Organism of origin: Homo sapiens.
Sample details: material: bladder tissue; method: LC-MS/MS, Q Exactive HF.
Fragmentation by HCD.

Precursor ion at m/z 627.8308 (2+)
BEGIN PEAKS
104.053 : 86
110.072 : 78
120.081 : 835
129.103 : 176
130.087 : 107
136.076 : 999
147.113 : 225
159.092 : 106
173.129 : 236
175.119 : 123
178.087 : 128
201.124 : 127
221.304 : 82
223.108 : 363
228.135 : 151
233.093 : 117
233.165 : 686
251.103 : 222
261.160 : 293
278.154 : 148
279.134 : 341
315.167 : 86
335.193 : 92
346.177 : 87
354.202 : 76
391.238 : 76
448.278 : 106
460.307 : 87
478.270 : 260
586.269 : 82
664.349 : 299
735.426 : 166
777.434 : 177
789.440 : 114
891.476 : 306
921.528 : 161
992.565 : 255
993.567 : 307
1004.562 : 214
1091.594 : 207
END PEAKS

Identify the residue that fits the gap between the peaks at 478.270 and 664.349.
With a residue mass of 186.079, tryptophan (W) matches the gap of 186.079.

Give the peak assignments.
147.113: y1 | 278.154: y2 | 391.238: y3 | 478.270: y4 | 664.349: y5 | 777.434: y6 | 891.476: y7 | 1004.562: y8 | 1091.594: y9 | 251.103: b2 | 129.103: y1-H2O | 130.087: y1-NH3 | 233.093: b2-H2O | 346.177: b3-H2O | 223.108: a2 | 173.129: internal SL-CO | 201.124: internal SL | 228.135: internal LN | 315.167: internal SLN | 104.053: imm. M | 136.076: imm. Y | 159.092: imm. W

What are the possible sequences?
YSLNLWSIMK, probability 0.99

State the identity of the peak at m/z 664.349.
m/z 664.349 corresponds to y5, i.e. the last 5 residues (WSIMK), charge 1+.

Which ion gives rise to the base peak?
At m/z 136.076: imm. Y, corresponding to the immonium ion of tyrosine.

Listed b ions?
b2.